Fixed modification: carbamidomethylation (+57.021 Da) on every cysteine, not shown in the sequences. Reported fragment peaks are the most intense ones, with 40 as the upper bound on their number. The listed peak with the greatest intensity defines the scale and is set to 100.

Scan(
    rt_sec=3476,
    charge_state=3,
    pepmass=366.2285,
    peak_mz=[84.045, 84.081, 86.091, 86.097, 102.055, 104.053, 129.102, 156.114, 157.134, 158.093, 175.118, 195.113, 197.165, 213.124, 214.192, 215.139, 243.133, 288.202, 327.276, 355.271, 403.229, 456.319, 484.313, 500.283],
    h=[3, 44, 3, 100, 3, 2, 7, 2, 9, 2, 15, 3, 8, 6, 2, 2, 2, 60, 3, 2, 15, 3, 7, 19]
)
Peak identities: 175.118 (y1 +R) | 288.202 (y2 +L) | 403.229 (y3 +D) | 500.283 (y4 +P) | 355.271 (b3 +KIL) | 484.313 (b4 +E) | 158.093 (y1-17) | 214.192 (a2) | 327.276 (a3) | 456.319 (a4) | 215.139 (int LE-28) | 243.133 (int LE) | 84.045 (imm. E-18) | 84.081 (imm. K-17) | 86.097 (imm. L/I) | 102.055 (imm. E)
Proposed peptide: KILELPDLR, secure
PTMs: none
Precursor mass error: -1.4 ppm
Matched intensity: 88%
Cleavages seen: 6 of 8
Protein match: Aspartate-semialdehyde dehydrogenase (asd, A0A4Y3QJU1)
Neutral mass: 1095.664 Da

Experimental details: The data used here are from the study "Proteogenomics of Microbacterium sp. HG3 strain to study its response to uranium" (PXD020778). This sample is of Microbacterium sp. origin. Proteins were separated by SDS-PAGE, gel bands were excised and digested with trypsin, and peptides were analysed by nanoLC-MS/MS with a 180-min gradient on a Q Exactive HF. The sample: strain: HG3. Proteolysis was carried out with trypsin. The instrument in this experiment was Q Exactive HF.